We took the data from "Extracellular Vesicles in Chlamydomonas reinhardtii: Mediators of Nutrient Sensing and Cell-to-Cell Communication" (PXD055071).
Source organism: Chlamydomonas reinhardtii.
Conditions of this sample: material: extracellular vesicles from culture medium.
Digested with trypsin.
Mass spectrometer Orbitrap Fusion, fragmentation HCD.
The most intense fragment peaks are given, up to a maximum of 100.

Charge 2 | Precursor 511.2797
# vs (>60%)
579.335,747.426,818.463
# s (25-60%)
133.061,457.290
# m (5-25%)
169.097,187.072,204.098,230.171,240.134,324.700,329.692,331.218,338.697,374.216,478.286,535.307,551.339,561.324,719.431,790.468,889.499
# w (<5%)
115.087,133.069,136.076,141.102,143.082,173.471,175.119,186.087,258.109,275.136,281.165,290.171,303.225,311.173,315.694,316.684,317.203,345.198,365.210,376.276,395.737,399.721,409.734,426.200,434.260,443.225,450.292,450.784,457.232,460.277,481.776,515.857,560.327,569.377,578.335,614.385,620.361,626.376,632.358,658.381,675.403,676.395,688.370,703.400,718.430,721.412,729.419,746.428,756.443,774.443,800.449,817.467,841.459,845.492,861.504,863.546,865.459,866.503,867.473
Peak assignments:
| m/z | ion |
|---|---|
| 133.06 | y(1) |
| 204.10 | y(2) |
| 275.14 | y(3) |
| 443.23 | y(5) |
| 331.22 | b(1) |
| 478.29 | b(2) |
| 579.34 | b(3) |
| 747.43 | b(5) |
| 818.46 | b(6) |
| 889.50 | b(7) |
| 186.09 | y(2)-18 |
| 187.07 | y(2)-17 |
| 258.11 | y(3)-17 |
| 426.20 | y(5)-17 |
| 460.28 | b(2)-18 |
| 561.32 | b(3)-18 |
| 658.38 | b(4)-18 |
| 729.42 | b(5)-18 |
| 800.45 | b(6)-18 |
| 303.23 | a(1) |
| 450.29 | a(2) |
| 551.34 | a(3) |
| 719.43 | a(5) |
| 790.47 | a(6) |
| 861.50 | a(7) |
| 115.09 | int(AA-28) |
| 141.10 | int(PA-28) |
| 143.08 | int(AA) |
| 169.10 | int(PA) |
| 240.13 | int(PAA) |
| 311.17 | int(PAAA) |
| 230.17 | cleaved tag |
ID: [+229.1629]-TFTPAAAN 99%
Chemical formula: C43[13C]4H73N10[15N]O14 | Calculated mass: 1020.5443 Da | Mass error: +0.5 ppm | Matched intensity: 78% | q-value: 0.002 | Neutral mass: 1020.545 Da | Order taken from the database: P4-A5